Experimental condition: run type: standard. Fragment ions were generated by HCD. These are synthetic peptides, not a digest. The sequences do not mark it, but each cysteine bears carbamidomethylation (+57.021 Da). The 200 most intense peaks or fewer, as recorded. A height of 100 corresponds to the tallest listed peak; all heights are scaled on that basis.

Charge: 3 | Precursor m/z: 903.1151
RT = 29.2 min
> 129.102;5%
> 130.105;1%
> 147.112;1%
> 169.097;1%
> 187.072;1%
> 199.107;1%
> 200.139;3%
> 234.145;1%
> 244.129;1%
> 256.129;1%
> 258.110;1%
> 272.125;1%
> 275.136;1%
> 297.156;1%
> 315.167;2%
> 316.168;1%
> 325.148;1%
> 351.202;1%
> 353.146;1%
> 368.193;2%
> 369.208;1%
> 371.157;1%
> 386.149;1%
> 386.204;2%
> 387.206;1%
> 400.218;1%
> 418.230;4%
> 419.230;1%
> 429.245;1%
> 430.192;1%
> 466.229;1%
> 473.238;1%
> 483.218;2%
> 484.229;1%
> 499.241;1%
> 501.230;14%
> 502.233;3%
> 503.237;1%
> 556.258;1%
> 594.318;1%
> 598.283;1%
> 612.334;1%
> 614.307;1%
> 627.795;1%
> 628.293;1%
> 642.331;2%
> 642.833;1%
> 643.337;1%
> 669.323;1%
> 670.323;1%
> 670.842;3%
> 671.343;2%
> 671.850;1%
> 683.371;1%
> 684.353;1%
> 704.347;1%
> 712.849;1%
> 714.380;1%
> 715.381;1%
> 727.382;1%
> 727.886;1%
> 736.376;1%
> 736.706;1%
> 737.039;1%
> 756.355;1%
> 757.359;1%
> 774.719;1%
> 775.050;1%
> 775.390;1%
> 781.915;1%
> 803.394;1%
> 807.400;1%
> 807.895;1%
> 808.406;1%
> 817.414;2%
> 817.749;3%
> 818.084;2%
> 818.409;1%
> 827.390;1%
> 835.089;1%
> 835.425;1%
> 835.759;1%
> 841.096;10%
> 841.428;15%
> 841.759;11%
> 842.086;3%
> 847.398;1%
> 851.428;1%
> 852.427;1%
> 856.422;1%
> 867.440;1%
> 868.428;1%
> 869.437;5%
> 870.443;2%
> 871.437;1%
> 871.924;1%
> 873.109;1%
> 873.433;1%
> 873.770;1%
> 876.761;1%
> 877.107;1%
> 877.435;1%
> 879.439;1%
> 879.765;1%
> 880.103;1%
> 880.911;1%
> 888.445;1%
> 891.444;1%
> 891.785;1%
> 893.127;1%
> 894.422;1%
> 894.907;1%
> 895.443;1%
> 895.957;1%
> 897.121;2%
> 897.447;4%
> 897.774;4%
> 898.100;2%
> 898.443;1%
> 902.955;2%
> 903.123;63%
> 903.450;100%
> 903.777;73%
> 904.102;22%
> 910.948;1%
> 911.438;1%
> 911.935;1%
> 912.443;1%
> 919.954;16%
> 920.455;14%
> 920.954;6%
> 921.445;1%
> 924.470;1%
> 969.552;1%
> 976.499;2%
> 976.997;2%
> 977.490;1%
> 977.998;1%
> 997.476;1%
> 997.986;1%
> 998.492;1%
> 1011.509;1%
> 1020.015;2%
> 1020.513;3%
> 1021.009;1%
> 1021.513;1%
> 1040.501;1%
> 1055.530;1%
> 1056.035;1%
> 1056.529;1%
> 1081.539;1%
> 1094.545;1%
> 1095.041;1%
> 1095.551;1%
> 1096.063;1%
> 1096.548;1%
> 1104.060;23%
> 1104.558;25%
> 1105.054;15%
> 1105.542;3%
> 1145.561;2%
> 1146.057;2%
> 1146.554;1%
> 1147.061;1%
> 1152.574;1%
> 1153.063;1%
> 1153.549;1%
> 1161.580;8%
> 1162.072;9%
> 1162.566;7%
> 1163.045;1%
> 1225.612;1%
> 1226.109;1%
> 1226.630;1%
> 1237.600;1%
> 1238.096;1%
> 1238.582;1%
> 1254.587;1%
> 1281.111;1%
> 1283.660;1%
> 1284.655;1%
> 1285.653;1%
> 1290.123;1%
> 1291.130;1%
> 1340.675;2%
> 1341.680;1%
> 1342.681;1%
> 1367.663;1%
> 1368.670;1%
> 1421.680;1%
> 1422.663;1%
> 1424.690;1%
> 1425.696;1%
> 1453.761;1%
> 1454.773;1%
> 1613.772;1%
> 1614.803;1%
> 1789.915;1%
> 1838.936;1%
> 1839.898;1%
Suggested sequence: ADAKDPASLPQCLGPGCVRPAQPSSK - confident
Calculated mass: 2706.3218 Da
Precursor error: +0.6 ppm
Backbone bonds with an ion: 19 of 25
Observed mass: 2706.323 Da
Residues whose order the peaks leave open: P10-Q11, P15-C17, V18-R19, P20-A21, P23-S24
Peak labels: 903.450 = prec 3+ isotope, 903.777 = prec 3+ 2nd isotope, 903.123 = prec 3+, 1104.558 = y21 2+ isotope, 1104.060 = y21 2+, 919.954 = y17 2+, 841.428 = y24 3+ isotope, 1105.054 = y21 2+ 2nd isotope, 920.455 = y17 2+ isotope, 501.230 = b5, 841.759 = y24 3+ 2nd isotope, 841.096 = y24 3+, 1162.072 = y22 2+ isotope, 1161.580 = y22 2+, 1162.566 = y22 2+ 2nd isotope, 920.954 = y17 2+ 2nd isotope, 129.102 = y1-H2O, 869.437 = b9, 418.230 = y4, 200.139 = internal AK, 817.749 = y23 3+ isotope, 1020.513 = y19 2+ isotope, 842.086 = y24 3+ 3rd isotope, 670.842 = y13 2+, 502.233 = b5 isotope, 897.121 = prec-H2O 3+, 976.997 = y18 2+ isotope, 818.084 = y23 3+ 2nd isotope, 817.414 = y23 3+, 870.443 = b9 isotope, 1020.015 = y19 2+, 976.499 = y18 2+, 315.167 = internal DAK, 1146.057 = b22 2+ isotope, 386.204 = b4, 1340.675 = y13, 642.331 = y12 2+, 483.218 = b5-H2O, 1145.561 = b22 2+, 671.343 = y13 2+ isotope, 368.193 = b4-H2O, 1283.660 = y12, 1021.009 = y19 2+ 2nd isotope, 1056.035 = y20 2+ isotope, 1341.680 = y13 isotope, 1095.551 = y21-NH3 2+, 977.490 = y18 2+ 2nd isotope, 1146.554 = b22 2+ 2nd isotope, 714.380 = y7, 669.323 = b7, 642.833 = y12 2+ isotope, 807.400 = y15 2+, 1055.530 = y20 2+, 851.428 = b9-H2O, 756.355 = b8, 1056.529 = y20 2+ 2nd isotope, 1095.041 = y21-H2O 2+, 807.895 = y15 2+ isotope, 879.439 = y25 3+, 1284.655 = y12 isotope, 911.438 = y17-NH3 2+, 234.145 = y2, 1153.063 = y22-NH3 2+, 419.230 = y4 isotope, 258.110 = b3, 997.476 = b19 2+, 1226.109 = y23 2+ isotope, 386.149 = internal PQC, 671.850 = y13 2+ 2nd isotope, 911.935 = y17-NH3 2+ isotope, 187.072 = b2, 297.156 = internal PAQ, 627.795 = b12 2+, 371.157 = internal DPAS, 727.886 = y14 2+ isotope, 727.382 = y14 2+, 997.986 = b19 2+ isotope, 244.129 = internal KD, 1237.600 = b24 2+, 1453.761 = y14, 670.323 = b7 isotope, 910.948 = y17-H2O 2+, 852.427 = b9-H2O isotope, 147.112 = y1, 1021.513 = y19 2+ 3rd isotope, 1342.681 = y13 2nd isotope, 1094.545 = b11, 1238.096 = b24 2+ isotope, 598.283 = b6, 1152.574 = y22-H2O 2+, 643.337 = y12 2+ 2nd isotope, 1225.612 = y23 2+, 1424.690 = b14, 256.129 = internal PAS, 400.218 = y4-H2O, 1254.587 = b12, 1147.061 = b22 2+ 3rd isotope, 1367.663 = b13, 430.192 = internal DAKD, 969.552 = y9, 130.105 = y1-H2O isotope, 712.849 = b14 2+, 1281.111 = b25 2+, 272.125 = internal PSS, 977.998 = y18 2+ 3rd isotope, 1081.539 = b21 2+, 628.293 = b12 2+ isotope, 556.258 = internal PQCLG, 1011.509 = y19-NH3 2+, 503.237 = b5 2nd isotope, 1613.772 = y15, 757.359 = b8 isotope, 1368.670 = b13 isotope, 998.492 = b19 2+ 2nd isotope, 473.238 = a5, 169.097 = internal PA, 316.168 = internal DAK isotope, 1454.773 = y14 isotope, 912.443 = y17-NH3 2+ 2nd isotope, 387.206 = b4 isotope, 715.381 = y7 isotope, 1285.653 = y12 2nd isotope, 1425.696 = b14 isotope